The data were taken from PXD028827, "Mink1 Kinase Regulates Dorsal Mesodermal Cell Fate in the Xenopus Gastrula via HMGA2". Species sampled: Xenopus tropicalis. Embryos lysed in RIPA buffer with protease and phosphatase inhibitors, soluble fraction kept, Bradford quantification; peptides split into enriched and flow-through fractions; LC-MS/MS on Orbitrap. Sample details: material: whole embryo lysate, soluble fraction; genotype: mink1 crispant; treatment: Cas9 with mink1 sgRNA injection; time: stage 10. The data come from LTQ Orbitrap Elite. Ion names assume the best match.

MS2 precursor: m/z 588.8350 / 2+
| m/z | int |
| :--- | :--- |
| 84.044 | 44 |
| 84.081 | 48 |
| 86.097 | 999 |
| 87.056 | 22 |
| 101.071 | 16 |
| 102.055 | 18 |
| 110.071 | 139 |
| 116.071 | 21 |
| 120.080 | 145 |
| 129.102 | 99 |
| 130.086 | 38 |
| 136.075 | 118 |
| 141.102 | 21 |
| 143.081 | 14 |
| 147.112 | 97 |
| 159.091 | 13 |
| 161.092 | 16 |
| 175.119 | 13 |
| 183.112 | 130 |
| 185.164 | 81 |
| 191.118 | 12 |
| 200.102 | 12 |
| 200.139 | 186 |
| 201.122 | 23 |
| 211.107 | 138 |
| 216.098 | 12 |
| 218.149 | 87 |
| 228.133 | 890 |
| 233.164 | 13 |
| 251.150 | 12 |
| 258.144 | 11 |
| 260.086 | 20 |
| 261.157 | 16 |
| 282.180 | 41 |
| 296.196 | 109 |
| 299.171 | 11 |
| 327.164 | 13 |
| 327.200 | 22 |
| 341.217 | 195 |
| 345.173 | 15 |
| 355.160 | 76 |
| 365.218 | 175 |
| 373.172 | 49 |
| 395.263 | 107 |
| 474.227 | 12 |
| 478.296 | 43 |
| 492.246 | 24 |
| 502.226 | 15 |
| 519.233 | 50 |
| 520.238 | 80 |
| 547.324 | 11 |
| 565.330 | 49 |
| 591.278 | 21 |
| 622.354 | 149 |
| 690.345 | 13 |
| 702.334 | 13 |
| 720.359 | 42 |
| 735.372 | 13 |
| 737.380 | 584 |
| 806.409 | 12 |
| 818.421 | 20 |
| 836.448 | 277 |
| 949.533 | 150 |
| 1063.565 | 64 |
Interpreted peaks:
147.11 y1
218.15 y2
365.22 y3
478.30 y4
565.33 y5
622.35 y6
737.38 y7
836.45 y8
949.53 y9
1063.57 y10
228.13 b2
341.22 b3
129.10 y1-H2O
130.09 y1-NH3
201.12 y2-NH3
547.32 y5-H2O
720.36 y7-NH3
211.11 b2-NH3
200.14 a2
233.16 internal LF-CO
258.14 internal GSL
260.09 internal N[+0.9840]GS
261.16 internal LF
327.20 internal NLV
373.17 internal N[+0.9840]GSL
84.08 imm. K-NH3
86.10 imm. L/I
87.06 imm. N
120.08 imm. F
Best hit: INLVN[+0.9840]GSLFAK
Confidence in the match: high, 99%
Formula: C54H89N13O16
Monoisotopic mass: 1175.6550 Da
Share of listed intensity explained: 78%
Backbone bonds with an ion: 10 of 10
Order not shown by the fragments: none